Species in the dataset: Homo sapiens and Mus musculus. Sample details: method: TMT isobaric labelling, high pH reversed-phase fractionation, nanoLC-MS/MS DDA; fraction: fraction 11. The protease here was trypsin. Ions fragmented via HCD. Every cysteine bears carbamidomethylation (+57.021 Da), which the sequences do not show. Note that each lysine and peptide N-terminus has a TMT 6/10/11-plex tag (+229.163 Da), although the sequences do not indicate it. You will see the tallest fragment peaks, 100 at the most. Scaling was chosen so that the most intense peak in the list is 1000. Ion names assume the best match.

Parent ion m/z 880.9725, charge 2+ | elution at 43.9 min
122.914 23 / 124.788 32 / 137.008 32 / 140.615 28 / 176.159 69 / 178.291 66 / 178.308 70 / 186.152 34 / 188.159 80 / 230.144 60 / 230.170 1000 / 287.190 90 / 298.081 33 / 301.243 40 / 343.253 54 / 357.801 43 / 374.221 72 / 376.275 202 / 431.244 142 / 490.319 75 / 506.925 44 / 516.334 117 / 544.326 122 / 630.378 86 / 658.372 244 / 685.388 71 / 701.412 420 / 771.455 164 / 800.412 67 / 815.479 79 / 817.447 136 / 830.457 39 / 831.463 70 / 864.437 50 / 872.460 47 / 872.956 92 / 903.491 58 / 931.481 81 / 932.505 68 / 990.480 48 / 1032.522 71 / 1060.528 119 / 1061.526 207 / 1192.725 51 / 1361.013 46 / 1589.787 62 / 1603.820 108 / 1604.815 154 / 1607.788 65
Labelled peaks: tag ion 230.17, y4 701.41, b5 658.37, y1 376.28, b6 771.46, b3 431.24, b4 544.33, b8 1060.53, a4 516.33, prec-NH3++ iso1 872.96, b1 287.19, a5 630.38, b7 931.48, y2 490.32, b2 374.22, a7 903.49, y6 990.48, prec-NH3++ 872.46, y5 830.46
Call: GSGLNLCEPNNK
Match confidence: very strong
Competing matches: none
Mods: only the fixed ones
Calculated mass: 1759.9293 Da
Precursor error: +0.7 ppm
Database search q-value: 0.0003
Protein: Serotransferrin (TF, P02787)
Location: 519-530
Measured neutral mass: 1759.930 Da
Specificity: one end was not made by the enzyme